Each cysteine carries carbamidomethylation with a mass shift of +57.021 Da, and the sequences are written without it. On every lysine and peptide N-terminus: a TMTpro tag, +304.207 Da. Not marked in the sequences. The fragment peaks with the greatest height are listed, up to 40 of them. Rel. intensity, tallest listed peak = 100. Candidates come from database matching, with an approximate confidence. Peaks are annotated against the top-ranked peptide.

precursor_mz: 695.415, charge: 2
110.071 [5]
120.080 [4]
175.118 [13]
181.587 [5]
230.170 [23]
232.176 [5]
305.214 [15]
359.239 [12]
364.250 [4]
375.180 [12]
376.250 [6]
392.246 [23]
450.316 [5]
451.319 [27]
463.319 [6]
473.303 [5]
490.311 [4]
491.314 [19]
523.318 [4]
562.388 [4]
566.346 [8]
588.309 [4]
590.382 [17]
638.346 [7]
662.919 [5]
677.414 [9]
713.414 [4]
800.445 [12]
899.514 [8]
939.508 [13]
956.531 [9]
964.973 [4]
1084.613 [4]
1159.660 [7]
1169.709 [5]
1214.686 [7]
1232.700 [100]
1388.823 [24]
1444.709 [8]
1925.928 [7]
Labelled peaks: y1+ +K 451.319 | y2+ +D 566.346 | y3+ +F 713.414 | y4+ +S 800.445 | y5+ +V 899.514 | b1+ +S 392.246 | b2+ +V 491.314 | b3+ +V 590.382 | b4+ +S 677.414 | b6+ +FD 939.508 | b2-H2O+ 473.303 | a1+ 364.250 | a2+ 463.319 | a3+ 562.388 | immonium F 120.080 | intact tag 305.214
Peptide matches:
1. SVVSFDK, high, 99%
Modifications: only the fixed ones
Molecular formula: C51[13C]14H106N10[15N]4O18
Calculated monoisotopic mass: 1388.8161 Da
Backbone bonds with an ion: 6 of 6
From protein: Scaffold attachment factor B1 (Safb, D3YXK2)
Protein positions: 623-629
Species: Mus musculus
Observed mass: 1388.815 Da
Order taken from the database: none

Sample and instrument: Species of origin: Mus musculus. Recorded for this sample: material: chondrocytes; extract: total protein (unenriched); fraction: 11. Cleaved with trypsin. Data acquired on Orbitrap Fusion Lumos.